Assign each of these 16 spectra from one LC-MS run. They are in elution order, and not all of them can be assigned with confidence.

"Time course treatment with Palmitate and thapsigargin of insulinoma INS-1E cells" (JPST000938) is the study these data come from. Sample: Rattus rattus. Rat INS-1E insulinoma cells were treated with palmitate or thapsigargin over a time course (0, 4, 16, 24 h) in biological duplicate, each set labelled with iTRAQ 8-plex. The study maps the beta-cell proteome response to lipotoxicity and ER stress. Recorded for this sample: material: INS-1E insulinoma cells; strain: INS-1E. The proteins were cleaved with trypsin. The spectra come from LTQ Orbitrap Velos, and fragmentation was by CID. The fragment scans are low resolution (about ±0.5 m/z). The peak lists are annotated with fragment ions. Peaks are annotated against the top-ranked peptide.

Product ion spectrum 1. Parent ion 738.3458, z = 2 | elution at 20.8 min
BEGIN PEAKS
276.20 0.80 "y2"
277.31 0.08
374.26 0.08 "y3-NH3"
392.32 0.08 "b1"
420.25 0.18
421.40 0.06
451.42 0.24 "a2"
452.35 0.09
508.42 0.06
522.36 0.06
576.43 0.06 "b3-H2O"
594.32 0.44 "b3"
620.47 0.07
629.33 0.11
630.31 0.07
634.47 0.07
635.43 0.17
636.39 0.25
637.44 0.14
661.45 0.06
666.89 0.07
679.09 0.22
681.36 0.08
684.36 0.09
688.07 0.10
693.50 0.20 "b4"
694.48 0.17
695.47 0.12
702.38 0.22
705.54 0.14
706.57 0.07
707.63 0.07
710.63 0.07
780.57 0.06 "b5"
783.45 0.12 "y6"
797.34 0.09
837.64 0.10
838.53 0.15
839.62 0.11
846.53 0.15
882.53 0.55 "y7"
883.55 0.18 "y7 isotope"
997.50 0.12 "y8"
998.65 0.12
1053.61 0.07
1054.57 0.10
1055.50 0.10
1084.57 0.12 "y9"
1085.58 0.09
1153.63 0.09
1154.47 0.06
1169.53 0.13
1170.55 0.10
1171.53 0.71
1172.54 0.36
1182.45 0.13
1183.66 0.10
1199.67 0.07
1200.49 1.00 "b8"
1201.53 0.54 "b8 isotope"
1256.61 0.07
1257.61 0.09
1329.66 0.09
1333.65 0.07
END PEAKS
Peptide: (itraq8)-SSDVSW(diox)SDTR, probability 90%
Mods: an iTRAQ 8-plex tag on the N-terminus and dioxidation on W6 | Calculated monoisotopic mass: 1474.6843 Da

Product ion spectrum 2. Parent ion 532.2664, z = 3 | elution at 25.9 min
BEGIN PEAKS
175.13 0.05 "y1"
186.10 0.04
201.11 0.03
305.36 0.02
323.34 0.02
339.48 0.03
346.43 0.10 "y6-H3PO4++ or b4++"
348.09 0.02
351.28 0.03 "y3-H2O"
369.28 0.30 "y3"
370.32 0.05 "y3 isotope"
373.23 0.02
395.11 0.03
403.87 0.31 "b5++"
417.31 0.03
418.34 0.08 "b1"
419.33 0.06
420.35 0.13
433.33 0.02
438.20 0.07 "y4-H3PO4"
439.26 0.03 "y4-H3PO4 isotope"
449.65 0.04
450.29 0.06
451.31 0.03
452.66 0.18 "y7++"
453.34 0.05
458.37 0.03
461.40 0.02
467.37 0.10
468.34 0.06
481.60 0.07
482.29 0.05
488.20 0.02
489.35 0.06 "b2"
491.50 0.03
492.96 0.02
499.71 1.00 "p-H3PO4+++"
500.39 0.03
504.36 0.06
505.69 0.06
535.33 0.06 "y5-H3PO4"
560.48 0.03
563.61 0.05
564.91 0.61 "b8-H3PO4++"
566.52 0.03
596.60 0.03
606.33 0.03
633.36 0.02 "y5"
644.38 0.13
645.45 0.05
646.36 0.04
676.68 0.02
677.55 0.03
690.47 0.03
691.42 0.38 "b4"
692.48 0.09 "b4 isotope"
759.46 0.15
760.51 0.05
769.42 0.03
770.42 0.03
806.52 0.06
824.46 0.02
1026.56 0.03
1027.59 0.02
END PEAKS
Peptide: (itraq8)-LASDDRPS(ph)PPR, probability 98%
Mods: an iTRAQ 8-plex tag on the N-terminus and phosphorylation on S8 | Calculated monoisotopic mass: 1593.7819 Da

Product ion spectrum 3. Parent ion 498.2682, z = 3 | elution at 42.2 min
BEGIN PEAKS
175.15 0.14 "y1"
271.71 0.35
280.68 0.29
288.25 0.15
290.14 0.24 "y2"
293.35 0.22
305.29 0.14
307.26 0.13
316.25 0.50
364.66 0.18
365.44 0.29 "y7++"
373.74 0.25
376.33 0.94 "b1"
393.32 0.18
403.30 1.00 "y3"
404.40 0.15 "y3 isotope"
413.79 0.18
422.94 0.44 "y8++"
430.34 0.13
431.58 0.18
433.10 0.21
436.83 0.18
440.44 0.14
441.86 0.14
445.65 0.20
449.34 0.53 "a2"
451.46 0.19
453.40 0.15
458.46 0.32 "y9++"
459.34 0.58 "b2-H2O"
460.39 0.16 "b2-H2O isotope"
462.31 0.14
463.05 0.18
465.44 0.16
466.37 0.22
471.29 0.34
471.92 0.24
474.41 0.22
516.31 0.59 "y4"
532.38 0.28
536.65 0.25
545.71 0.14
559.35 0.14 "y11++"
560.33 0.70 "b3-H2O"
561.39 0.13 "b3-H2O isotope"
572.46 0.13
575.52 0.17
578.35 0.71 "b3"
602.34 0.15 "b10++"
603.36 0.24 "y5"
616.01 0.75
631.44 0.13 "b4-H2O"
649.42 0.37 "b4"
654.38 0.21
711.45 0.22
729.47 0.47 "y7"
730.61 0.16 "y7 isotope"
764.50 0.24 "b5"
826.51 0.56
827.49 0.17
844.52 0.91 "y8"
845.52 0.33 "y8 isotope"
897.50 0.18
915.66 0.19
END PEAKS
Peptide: (itraq8)-ATTADGS(-h2o)SILDR, probability 85%; alternatively anything else, probability 15%
Mods: an iTRAQ 8-plex tag on the N-terminus and dehydration on S7 | Calculated monoisotopic mass: 1491.7836 Da

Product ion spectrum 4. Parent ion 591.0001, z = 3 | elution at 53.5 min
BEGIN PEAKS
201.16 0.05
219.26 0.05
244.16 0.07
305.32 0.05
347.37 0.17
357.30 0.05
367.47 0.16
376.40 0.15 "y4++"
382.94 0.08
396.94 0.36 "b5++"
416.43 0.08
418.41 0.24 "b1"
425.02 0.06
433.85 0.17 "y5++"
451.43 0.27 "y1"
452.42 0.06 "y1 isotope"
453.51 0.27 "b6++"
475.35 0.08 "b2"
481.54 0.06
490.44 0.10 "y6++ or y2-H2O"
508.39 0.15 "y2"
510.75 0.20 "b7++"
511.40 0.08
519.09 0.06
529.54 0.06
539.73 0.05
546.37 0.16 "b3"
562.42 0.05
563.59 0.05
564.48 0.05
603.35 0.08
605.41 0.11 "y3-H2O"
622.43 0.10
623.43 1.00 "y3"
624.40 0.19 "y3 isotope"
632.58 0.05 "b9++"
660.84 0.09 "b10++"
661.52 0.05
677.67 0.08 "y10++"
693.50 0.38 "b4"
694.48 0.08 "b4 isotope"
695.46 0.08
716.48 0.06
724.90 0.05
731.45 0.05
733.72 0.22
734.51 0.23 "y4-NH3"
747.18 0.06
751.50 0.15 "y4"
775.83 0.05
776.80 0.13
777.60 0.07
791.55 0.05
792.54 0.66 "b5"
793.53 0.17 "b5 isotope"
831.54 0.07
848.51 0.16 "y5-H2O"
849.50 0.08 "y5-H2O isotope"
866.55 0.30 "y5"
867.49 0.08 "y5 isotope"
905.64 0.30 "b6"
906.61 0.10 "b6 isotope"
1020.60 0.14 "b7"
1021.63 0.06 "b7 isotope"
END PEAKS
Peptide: (itraq8)-LGAM(ox)VLDQN(deam)GK(itraq8), probability 99%
Mods: an iTRAQ 8-plex tag on the N-terminus, oxidation on M4, deamidation on N9 and an iTRAQ 8-plex tag on K11 | Calculated monoisotopic mass: 1769.9807 Da

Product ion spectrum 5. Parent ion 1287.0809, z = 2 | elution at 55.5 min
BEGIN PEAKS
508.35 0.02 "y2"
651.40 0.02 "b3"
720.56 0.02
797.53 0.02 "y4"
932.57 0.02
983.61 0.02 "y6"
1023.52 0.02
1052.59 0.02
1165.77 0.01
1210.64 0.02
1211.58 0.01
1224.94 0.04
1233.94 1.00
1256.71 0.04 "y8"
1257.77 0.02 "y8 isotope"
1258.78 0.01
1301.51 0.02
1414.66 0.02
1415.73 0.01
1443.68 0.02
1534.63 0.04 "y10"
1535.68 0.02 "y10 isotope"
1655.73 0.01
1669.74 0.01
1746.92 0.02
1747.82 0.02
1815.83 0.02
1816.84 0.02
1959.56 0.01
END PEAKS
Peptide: (itraq8)-C(cam)SVC(cam)P(ox)DYDLC(cam)SVC(cam)EGK(itraq8), probability 35%; alternatively anything else, probability 65%

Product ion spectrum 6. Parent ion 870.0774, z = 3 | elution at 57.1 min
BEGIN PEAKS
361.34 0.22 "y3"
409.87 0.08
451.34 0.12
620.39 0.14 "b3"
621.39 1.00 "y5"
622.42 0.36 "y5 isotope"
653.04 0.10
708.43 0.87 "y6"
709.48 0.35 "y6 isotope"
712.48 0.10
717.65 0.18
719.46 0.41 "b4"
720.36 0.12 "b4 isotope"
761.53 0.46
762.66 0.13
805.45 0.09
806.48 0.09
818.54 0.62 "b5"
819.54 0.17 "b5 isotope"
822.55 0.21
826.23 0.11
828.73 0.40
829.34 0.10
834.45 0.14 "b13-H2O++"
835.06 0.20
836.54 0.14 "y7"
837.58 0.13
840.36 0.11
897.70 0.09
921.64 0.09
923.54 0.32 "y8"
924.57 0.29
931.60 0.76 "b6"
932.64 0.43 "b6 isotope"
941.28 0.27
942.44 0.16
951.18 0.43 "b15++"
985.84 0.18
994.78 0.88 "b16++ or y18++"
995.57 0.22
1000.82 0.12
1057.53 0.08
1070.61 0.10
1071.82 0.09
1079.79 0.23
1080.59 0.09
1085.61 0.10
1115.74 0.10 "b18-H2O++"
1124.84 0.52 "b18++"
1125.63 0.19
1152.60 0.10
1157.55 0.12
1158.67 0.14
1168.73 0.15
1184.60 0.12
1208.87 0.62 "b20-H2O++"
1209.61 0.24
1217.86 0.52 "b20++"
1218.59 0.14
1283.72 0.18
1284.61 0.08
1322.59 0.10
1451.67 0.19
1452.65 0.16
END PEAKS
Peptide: (itraq8)-DAEVVLC(cam)GGTESM(diox)SQSPYSVR, probability 40%; alternatively anything else, probability 60%

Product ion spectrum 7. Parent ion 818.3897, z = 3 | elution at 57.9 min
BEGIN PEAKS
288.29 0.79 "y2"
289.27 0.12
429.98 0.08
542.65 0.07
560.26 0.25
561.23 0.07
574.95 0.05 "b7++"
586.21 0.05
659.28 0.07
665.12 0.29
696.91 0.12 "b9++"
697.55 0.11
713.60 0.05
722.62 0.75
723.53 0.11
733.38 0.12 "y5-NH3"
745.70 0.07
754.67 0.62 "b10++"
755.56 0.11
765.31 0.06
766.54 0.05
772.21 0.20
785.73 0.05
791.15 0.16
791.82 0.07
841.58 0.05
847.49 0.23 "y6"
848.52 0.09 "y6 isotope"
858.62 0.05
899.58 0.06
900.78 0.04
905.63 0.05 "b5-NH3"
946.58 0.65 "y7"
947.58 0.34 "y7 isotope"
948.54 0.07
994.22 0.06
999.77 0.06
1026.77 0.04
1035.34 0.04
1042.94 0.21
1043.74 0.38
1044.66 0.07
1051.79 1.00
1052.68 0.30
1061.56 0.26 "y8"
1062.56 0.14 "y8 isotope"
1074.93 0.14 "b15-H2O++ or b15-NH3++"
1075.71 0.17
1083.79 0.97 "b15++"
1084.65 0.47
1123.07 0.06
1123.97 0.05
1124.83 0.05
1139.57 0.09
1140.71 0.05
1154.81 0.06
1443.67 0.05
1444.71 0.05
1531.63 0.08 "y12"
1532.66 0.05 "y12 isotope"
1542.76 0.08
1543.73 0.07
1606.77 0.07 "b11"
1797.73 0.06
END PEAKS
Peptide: (itraq8)-SM(ox)NLRPEEDDVPW(diox)EDLR, probability 85%; alternatively anything else, probability 15%
Mods: an iTRAQ 8-plex tag on the N-terminus, oxidation on M2 and dioxidation on W13 | Calculated monoisotopic mass: 2452.1483 Da

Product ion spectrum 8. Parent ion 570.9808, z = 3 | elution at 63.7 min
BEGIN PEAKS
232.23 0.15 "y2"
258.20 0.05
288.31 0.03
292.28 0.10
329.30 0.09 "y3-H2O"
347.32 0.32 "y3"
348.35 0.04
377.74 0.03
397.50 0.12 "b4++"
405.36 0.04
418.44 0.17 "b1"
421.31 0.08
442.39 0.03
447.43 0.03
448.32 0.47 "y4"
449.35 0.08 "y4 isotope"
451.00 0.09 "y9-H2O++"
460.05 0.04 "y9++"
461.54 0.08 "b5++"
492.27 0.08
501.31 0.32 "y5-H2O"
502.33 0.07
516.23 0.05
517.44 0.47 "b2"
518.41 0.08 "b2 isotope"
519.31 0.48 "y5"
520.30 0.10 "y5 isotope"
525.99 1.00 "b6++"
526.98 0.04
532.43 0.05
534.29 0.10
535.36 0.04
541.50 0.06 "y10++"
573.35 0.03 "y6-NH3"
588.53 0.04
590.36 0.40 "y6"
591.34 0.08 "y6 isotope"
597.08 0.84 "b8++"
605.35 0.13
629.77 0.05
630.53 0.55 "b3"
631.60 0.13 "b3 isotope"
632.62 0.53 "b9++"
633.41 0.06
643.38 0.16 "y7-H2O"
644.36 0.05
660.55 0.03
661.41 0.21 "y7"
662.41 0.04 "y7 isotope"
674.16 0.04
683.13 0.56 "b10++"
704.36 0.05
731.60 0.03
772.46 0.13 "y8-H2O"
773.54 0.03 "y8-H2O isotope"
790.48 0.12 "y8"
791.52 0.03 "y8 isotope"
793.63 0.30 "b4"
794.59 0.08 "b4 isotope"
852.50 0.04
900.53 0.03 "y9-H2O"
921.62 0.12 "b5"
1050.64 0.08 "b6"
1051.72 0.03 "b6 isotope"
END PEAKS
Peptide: (itraq8)-LVLYQEAAATN(deam)GR, probability 98%
Mods: an iTRAQ 8-plex tag on the N-terminus and deamidation on N11 | Calculated monoisotopic mass: 1709.9255 Da

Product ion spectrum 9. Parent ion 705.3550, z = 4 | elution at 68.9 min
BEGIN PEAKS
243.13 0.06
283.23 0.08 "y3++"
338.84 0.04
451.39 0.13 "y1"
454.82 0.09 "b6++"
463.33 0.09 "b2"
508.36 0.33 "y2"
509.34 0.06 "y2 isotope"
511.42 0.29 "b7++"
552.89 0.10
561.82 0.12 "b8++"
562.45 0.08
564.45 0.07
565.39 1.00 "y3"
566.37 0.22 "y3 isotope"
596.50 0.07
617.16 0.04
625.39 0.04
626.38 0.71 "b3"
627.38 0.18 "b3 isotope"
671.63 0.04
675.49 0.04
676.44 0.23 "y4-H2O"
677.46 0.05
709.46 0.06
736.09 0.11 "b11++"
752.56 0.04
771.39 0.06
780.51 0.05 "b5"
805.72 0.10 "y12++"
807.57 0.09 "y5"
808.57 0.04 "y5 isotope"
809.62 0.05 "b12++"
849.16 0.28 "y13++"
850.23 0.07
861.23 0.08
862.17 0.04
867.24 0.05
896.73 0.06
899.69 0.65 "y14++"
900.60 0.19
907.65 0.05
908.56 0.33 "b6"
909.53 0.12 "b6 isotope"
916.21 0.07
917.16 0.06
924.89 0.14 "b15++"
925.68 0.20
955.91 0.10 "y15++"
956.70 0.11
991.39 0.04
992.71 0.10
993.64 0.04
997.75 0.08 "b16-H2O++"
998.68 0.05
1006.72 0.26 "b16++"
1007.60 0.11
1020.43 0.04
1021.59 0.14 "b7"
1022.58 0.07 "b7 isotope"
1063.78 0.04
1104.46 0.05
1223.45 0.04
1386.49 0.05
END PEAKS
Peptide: (itraq8)-SAYPGQITSNM(ox)FCAGYLEGGK(itraq8), probability 99%
Mods: an iTRAQ 8-plex tag on the N-terminus, oxidation on M11 and an iTRAQ 8-plex tag on K21 | Calculated monoisotopic mass: 2817.3927 Da

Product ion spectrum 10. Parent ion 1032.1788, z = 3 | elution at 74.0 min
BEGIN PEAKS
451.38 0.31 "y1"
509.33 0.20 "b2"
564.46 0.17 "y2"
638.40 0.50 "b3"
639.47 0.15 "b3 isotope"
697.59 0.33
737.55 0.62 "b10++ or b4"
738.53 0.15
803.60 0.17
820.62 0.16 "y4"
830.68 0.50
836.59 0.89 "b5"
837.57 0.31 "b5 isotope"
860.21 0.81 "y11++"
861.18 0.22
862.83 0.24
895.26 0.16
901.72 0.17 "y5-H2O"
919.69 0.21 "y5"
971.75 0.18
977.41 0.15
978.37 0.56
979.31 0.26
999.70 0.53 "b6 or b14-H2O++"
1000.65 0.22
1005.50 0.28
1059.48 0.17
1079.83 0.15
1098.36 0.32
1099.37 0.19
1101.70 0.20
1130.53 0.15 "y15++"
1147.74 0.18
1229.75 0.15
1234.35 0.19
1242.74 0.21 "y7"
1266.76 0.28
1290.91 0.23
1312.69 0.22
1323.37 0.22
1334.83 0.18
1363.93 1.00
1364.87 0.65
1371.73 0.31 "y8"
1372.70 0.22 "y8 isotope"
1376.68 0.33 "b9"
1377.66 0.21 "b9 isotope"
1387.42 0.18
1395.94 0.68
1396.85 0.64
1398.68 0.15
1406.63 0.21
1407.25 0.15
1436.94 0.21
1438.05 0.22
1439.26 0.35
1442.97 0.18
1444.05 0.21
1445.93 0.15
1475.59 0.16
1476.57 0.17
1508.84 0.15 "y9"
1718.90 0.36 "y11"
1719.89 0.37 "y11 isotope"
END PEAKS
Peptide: (itraq8)-GFEVVYM(ox)TEPIDEYC(cam)VQQLK(itraq8) with a sodium ion in place of a proton (+21.982 Da); the site is not settled, probability 90%

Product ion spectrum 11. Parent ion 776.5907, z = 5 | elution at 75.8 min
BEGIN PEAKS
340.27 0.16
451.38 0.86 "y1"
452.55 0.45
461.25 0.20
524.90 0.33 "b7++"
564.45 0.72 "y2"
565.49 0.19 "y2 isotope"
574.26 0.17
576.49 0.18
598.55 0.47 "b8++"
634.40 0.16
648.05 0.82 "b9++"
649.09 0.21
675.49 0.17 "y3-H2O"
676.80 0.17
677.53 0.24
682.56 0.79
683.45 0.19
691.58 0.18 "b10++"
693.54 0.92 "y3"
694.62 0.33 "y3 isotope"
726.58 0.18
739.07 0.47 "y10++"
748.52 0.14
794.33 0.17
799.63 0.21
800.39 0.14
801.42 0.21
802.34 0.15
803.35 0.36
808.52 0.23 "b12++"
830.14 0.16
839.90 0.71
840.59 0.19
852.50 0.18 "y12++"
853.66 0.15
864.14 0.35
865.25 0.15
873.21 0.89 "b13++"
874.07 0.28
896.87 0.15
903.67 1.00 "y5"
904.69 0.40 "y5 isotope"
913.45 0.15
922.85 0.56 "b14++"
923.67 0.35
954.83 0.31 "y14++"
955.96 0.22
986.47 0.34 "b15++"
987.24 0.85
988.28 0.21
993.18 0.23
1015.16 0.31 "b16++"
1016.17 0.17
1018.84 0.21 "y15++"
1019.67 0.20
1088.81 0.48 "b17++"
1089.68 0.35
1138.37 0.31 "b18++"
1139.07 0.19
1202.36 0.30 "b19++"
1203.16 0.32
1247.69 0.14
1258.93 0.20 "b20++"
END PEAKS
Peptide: (itraq8)-HGFETGDFVSFSEVQGM(ox)VQLN(deam)GC(cam)QPIEIK(itraq8), probability 65%; alternatively (itraq8)-HGFETGDFVSFSEVQGM(ox)VQLNGC(cam)QPIEIK(itraq8) selected as M+1, probability 15%; alternatively anything else, probability 20%
Either deamidation, or the instrument picked a heavier isotope.

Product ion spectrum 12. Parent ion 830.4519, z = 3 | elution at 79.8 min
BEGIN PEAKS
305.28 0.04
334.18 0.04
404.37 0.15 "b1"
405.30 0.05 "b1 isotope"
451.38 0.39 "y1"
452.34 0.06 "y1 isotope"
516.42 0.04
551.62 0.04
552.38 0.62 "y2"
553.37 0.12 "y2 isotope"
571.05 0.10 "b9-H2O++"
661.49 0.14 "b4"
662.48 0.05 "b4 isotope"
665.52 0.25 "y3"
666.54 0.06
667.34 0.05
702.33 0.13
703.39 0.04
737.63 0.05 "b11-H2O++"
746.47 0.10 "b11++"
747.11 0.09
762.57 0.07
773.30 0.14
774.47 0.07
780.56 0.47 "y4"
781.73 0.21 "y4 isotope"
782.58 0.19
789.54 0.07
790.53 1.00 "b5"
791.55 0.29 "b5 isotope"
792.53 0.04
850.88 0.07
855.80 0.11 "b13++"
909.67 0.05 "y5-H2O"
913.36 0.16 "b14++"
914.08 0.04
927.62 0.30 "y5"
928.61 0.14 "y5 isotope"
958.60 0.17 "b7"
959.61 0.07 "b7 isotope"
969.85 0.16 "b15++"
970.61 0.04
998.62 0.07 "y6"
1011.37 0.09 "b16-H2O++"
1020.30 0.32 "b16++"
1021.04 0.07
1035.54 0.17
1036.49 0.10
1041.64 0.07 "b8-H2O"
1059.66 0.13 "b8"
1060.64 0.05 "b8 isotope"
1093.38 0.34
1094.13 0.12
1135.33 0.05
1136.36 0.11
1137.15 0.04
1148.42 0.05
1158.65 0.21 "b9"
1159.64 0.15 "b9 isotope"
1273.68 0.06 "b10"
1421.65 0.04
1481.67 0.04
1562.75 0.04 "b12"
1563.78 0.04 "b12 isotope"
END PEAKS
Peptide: (itraq8)-VSGLEPATVDW(diox)AFDLTK(itraq8), probability 90%
Mods: an iTRAQ 8-plex tag on the N-terminus, dioxidation on W11 and an iTRAQ 8-plex tag on K17 | Calculated monoisotopic mass: 2488.3311 Da

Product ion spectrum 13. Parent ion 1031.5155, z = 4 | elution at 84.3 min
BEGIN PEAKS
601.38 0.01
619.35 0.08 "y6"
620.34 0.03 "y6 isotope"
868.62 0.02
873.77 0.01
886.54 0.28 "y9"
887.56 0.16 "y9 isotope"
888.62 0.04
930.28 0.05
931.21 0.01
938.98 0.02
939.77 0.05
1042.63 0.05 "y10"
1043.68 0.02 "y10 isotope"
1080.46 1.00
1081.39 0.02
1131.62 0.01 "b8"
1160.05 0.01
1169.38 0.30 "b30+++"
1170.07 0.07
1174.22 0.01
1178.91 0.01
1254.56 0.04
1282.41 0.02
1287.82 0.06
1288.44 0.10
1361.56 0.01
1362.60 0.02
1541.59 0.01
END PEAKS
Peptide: (itraq8)-AM(ox)AALTDHPYASLTLPDDAASDC(cam)LFLRPGLPGTTPF, probability 45%; alternatively (itraq8)-AMAALTDH(ox)PYASLTLPDDAASDC(cam)LFLRPGLPGTTPF, probability 5%; alternatively anything else, probability 50%
Same sequence; the site is what is uncertain.

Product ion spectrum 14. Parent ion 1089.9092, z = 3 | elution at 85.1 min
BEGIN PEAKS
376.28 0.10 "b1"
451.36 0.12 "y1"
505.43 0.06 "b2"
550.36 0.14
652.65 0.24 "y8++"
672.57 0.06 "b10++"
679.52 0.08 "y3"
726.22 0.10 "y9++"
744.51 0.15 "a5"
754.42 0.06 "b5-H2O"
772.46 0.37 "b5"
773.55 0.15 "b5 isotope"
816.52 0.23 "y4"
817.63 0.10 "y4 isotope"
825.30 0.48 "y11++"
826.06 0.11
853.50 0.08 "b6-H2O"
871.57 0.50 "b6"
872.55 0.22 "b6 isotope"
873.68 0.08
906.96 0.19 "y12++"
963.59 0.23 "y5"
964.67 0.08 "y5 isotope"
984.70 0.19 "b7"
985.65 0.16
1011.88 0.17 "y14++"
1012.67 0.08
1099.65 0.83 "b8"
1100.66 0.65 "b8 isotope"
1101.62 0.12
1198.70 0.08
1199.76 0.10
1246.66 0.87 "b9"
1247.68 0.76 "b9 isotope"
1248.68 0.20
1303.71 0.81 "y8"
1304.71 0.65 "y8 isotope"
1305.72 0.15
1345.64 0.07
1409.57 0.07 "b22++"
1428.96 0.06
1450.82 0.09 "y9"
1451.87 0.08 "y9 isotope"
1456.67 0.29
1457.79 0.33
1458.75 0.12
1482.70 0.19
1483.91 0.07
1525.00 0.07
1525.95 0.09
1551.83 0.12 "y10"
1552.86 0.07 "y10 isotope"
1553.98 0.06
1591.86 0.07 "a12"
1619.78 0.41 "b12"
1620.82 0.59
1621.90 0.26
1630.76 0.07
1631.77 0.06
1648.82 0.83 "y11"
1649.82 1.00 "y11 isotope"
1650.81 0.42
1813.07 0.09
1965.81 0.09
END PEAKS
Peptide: (itraq8)-AED(-h2o)GIVLDFPLYPTFPQDFHEVK(itraq8), probability 65%; alternatively (itraq8)-AE(-h2o)DGIVLDFPLYPTFPQDFHEVK(itraq8), probability 20%; alternatively anything else, probability 15%
Same sequence; the site is what is uncertain.

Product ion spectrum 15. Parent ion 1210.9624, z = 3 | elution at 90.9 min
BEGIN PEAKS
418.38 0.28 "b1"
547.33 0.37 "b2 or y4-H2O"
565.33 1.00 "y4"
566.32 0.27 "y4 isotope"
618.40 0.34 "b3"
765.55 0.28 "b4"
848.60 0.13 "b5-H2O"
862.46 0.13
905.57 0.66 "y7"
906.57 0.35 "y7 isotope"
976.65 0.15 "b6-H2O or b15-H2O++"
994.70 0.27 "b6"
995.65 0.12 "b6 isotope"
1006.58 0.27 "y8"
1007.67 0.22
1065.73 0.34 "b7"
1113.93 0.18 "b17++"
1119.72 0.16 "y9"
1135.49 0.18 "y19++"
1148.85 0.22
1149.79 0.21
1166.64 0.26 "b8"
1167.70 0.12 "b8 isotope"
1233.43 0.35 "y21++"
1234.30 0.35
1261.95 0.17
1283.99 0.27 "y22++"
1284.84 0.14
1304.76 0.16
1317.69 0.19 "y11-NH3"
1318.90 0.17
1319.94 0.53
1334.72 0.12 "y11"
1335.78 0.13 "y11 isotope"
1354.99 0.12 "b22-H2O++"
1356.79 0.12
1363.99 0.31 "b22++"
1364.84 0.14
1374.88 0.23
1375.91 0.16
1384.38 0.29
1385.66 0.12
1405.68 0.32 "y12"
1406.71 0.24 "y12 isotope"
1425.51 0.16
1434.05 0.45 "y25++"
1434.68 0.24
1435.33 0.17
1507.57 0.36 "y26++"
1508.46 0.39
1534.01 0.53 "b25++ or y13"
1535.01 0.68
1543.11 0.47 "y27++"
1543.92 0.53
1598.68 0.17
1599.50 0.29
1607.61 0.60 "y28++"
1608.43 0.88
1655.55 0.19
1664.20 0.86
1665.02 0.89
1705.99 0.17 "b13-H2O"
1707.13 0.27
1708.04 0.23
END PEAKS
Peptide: (itraq8)-LEAFTQATPVPLEFVQQAQSLTPQDYNLR + a sodium ion in place of a proton (+21.982 Da) (site open), probability 90%

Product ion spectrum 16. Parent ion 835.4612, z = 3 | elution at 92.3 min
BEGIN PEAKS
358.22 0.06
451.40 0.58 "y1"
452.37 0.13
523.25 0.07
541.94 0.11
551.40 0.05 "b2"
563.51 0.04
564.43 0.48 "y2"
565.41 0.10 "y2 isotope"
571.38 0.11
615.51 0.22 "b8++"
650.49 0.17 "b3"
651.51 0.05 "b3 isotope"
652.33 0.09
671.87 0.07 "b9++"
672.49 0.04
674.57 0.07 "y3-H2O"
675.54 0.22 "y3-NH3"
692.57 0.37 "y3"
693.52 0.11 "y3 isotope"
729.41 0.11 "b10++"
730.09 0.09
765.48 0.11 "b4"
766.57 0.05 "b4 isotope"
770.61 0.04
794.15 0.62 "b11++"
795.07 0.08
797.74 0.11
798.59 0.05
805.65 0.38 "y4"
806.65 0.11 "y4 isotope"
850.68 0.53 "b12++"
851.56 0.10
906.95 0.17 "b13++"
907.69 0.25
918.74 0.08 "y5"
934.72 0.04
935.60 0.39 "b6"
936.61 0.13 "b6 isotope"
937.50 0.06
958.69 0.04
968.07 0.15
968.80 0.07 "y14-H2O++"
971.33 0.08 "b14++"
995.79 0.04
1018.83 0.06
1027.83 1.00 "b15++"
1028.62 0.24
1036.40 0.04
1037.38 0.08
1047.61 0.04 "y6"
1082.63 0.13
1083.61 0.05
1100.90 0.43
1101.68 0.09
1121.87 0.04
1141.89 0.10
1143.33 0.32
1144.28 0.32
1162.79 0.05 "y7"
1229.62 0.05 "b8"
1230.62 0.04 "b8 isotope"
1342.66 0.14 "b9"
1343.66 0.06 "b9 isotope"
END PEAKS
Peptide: (itraq8)-M(ox)VVDAVM(diox)MLDELLQLK(itraq8), probability 50%; alternatively (itraq8)-M(ox)VVDAVMM(diox)LDELLQLK(itraq8), probability 40%
Same sequence; the site is what is uncertain.